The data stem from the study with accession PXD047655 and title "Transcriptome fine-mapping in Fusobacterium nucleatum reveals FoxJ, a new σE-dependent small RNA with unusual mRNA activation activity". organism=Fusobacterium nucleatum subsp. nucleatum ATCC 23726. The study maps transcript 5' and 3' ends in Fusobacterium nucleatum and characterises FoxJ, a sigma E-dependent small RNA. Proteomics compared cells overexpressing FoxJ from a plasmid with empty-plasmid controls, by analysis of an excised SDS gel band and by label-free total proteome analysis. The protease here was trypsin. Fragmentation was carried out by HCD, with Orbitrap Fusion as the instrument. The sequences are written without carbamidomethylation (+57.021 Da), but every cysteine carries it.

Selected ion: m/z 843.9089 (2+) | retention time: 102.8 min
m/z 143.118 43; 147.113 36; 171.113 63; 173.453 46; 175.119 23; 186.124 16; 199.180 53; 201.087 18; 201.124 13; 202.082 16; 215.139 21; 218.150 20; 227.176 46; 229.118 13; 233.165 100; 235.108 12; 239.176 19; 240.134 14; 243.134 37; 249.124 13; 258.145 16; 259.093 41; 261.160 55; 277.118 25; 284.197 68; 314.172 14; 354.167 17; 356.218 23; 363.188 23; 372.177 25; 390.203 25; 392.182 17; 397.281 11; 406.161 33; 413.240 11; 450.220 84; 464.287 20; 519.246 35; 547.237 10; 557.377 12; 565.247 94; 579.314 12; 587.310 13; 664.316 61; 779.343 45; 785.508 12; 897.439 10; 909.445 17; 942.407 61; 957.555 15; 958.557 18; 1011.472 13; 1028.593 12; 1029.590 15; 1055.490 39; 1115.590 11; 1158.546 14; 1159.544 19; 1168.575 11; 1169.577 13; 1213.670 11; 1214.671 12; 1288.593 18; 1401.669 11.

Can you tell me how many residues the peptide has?
Its length is 14 residues.

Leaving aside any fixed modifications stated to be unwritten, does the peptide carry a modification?
Yes, the peptide carries deamidation on N10.

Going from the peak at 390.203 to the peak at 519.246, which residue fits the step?
The difference is 129.043, which corresponds to glutamate (E), residue mass 129.043.

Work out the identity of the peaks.
147.113 (y1+ +K) | 363.188 (y3+ +SE) | 450.220 (y4+ +S) | 565.247 (y5+ +N[Deamidated]) | 664.316 (y6+ +V) | 779.343 (y7+ +D) | 942.407 (y8+ +Y) | 1055.490 (y9+ +L) | 1168.575 (y10+ +L) | 261.160 (b2+ +LF) | 390.203 (b3+ +E) | 519.246 (b4+ +E) | 258.145 (y2-H2O+) | 547.237 (y5-H2O+) | 233.165 (a2+) | 354.167 (internal EEL-H2O) | 356.218 (internal ELL) | 372.177 (internal EEL) | 392.182 (internal LYD) | 406.161 (internal FEE) | 1169.577 (y10+ iso1)

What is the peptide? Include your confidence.
1. LFEELLYDVN[Deamidated]SSEK, very strong, 99%

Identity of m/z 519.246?
mz=519.246; ion=b4+; description=the first 4 residues (LFEE), charge 1+

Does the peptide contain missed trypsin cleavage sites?
Missed sites: 0.